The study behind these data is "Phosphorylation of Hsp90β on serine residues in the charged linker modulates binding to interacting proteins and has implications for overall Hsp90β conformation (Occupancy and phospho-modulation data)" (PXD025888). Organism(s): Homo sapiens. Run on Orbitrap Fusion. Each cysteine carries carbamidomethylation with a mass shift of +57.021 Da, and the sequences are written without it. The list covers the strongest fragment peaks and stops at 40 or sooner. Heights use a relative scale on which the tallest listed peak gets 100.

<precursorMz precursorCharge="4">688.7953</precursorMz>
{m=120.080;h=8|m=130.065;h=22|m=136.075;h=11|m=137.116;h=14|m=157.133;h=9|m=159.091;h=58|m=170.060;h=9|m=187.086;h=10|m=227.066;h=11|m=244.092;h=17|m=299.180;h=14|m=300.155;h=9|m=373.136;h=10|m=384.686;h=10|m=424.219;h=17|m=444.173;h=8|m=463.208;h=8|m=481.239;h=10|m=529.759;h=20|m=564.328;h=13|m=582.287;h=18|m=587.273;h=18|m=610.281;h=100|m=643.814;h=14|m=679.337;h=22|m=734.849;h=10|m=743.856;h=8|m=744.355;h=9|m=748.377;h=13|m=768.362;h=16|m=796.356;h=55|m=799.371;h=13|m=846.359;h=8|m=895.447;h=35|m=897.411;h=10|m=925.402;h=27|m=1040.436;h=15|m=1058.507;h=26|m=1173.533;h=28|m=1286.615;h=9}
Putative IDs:
1. GR(+10)AEGEWEDQEALDYFS(ph)DK(+8)ESGK(+8) (95%)
Modified residues: a heavy SILAC label on R2, phosphorylation on S17, a heavy SILAC label on K19 and a heavy SILAC label on K23; Chemical formula: C95[13C]18H165N22[15N]8O47P; Precursor mass error: -1.0 ppm; Protein: Bcl-2-associated transcription factor 1 (BCLAF1, Q9NYF8); Location: 369-391
Peak labels: F immonium at 120.080 | Y immonium at 136.075 | y1-H2O at 137.116 | W immonium at 159.091 | int. DQ at 244.092 | y3 at 299.180 | int. ALD at 300.155 | int. EDQ at 373.136 | b4 at 424.219 | int. DQEA at 444.173 | b8++ at 463.208 | b5 at 481.239 | y9-H3PO4++ at 529.759 | y5 at 564.328 | a6 at 582.287 | y10-H3PO4++ at 587.273 | b6 at 610.281 | y11-H3PO4++ at 643.814 | y13-H3PO4++ at 743.856 | y13-H3PO4++ isotope at 744.355 | y7-H3PO4 at 748.377 | a7 at 768.362 | b7 at 796.356 | y7 at 846.359 | y8-H3PO4 at 895.447 | a8 at 897.411 | b8 at 925.402 | b9 at 1040.436 | y9-H3PO4 at 1058.507 | y10-H3PO4 at 1173.533 | y11-H3PO4 at 1286.615